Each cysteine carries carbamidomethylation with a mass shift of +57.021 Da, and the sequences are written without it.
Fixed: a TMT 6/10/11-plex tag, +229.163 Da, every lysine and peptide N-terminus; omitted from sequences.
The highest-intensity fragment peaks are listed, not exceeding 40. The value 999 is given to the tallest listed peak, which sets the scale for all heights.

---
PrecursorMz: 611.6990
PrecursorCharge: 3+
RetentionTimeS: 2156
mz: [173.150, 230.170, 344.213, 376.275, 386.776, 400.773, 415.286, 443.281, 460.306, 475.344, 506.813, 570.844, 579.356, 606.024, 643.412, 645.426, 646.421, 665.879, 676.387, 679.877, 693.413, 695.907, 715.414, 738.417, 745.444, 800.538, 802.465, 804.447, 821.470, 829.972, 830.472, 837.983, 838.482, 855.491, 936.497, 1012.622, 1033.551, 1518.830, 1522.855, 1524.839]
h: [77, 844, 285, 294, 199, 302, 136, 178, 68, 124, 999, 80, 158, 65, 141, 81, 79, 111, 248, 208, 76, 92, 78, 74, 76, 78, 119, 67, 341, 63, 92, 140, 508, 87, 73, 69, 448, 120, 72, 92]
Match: NVKPDQW[+31.9898]VK
Confidence: 0.90
Could also be: none found
Formula: C75[13C]12H140N17[15N]3O22 | Theoretical neutral mass: 1832.0765 Da | Error: -0.7 ppm | Explained intensity: 68% | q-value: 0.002 | From protein: Aminopeptidase (Npepps, F1M9V7) | Organism: Rattus norvegicus | Neutral mass: 1832.075 Da | Residues whose order the peaks leave open: none
Peak annotations: 230.170 is whole tag, 344.213 is b(1), 376.275 is y(1), 400.773 is b(3)²⁺, 415.286 is a(2), 443.281 is b(2), 475.344 is y(2), 506.813 is b(5)²⁺, 570.844 is b(6)²⁺, 606.024 is precursor-NH3³⁺, 676.387 is y(3)-NH3, 679.877 is b(7)²⁺, 693.413 is y(3), 695.907 is y(7)²⁺, 745.444 is y(8)²⁺, 800.538 is b(3), 804.447 is y(4)-NH3, 821.470 is y(4), 936.497 is y(5), 1012.622 is b(5), 1033.551 is y(6)

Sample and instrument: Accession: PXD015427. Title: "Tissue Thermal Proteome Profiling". Organism of origin: Rattus norvegicus. The proteins had been digested by trypsin. The measurements used Q Exactive as the mass spectrometer and HCD for fragmentation.